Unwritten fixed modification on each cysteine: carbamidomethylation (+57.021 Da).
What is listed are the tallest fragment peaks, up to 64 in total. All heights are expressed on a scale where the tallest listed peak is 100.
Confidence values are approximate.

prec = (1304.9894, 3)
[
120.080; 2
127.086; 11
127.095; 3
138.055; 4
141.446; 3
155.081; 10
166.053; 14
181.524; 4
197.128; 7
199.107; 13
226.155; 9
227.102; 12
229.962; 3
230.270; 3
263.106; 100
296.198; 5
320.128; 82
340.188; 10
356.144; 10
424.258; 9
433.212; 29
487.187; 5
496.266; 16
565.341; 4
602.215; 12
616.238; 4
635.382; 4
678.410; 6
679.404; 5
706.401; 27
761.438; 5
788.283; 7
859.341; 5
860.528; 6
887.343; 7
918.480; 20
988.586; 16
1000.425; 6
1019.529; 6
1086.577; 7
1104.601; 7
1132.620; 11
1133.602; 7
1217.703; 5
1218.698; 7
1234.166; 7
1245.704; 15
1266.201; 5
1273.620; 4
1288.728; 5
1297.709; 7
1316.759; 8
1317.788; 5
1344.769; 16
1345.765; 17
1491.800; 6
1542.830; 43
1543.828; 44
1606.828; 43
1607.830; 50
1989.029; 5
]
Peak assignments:
y1 +M(ox) 166.05
y2 +P 263.11
y3 +G 320.13
y4 +L 433.21
b5 496.27
b7 +PL 706.40
b9 +PD 918.48
b10 +T 1019.53
b11 +I 1132.62
b12 +I 1245.70
b13 +V 1344.77
b14 +M(ox) 1491.80
b15 +D 1606.83
b24^2 1297.71
y2-64 199.11
b15-64 1542.83
a7 678.41
a12 1217.70
internal GP-28 127.09
internal GP 155.08
internal PV 197.13
internal PK 226.16
internal PE 227.10
internal PVV 296.20
internal PEI 340.19
internal PEE 356.14
internal PVVQ 424.26
internal PEEM 487.19
internal PEEMD 602.22
internal PEIPVV 635.38
a12 isotope 1218.70
b13 isotope 1345.77
b15-64 isotope 1543.83
b15 isotope 1607.83
Proposed peptides:
- RGPANPLPDTIIVM(ox)DPKPEIPVVQPEEMDEGVLGPM(ox) (0.90)
Mods: oxidation on M14 and oxidation on M36
Elemental formula: C171H278N42O56S3
Share of listed intensity explained: 82%
Cleavages seen: 14 of 35
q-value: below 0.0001
Protein match: 40S ribosomal protein S3 (RPS3, S8EZS1)
Position in protein: 220-255

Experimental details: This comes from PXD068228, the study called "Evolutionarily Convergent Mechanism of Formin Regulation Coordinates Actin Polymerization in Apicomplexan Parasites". Origin (species): Toxoplasma gondii ME49. Peptides were produced with trypsin as the protease. Mass spectrometer used: Orbitrap Eclipse.